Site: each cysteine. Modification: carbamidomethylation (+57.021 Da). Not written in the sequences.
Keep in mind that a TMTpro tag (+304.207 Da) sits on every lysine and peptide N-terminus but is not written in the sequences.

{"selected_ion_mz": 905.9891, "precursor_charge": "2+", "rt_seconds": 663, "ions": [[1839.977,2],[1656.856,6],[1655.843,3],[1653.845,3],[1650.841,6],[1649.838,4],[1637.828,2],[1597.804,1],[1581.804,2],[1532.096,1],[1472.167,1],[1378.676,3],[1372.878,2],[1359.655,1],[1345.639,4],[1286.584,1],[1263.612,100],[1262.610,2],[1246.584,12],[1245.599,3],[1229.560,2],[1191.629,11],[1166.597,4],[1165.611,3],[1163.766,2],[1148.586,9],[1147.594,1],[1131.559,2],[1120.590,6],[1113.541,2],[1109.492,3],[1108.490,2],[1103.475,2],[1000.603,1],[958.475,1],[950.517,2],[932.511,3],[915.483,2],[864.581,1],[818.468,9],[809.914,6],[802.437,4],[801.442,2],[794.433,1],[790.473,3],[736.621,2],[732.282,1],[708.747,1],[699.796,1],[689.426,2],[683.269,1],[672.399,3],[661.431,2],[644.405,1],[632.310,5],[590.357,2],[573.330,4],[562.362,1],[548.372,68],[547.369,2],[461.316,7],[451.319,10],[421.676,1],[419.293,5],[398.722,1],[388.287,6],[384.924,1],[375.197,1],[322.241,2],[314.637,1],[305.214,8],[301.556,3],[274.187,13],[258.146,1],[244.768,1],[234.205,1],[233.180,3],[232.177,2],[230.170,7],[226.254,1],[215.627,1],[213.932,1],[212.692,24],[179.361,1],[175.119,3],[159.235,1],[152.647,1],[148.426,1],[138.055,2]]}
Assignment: REVENSEDPK (99%)
Modifications: only the fixed ones
Calculated mass: 1809.9718 Da
Precursor error: -4.5 ppm
Matched intensity: 58%
Bond coverage: 8 of 9
Residues whose order the peaks leave open: S6-E7
Fragment assignments: 451.319 = y1+ +K; 548.372 = y2+ +P; 461.316 = b1+ +R; 590.357 = b2+ +E; 689.426 = b3+ +V; 818.468 = b4+ +E; 932.511 = b5+ +N; 1148.586 = b7+ +SE; 1263.612 = b8+ +D; 632.310 = b8++; 573.330 = b2-NH3+; 672.399 = b3-NH3+; 801.442 = b4-NH3+; 915.483 = b5-NH3+; 1131.559 = b7-NH3+; 1245.599 = b8-H2O+; 1246.584 = b8-NH3+; 562.362 = a2+; 661.431 = a3+; 790.473 = a4+; 1120.590 = a7+; 305.214 = cleaved tag

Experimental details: Biological source: Rattus norvegicus. Experimental condition: material: whole brain. Digestion: trypsin. Note that the data were acquired on Orbitrap Fusion with HCD fragmentation.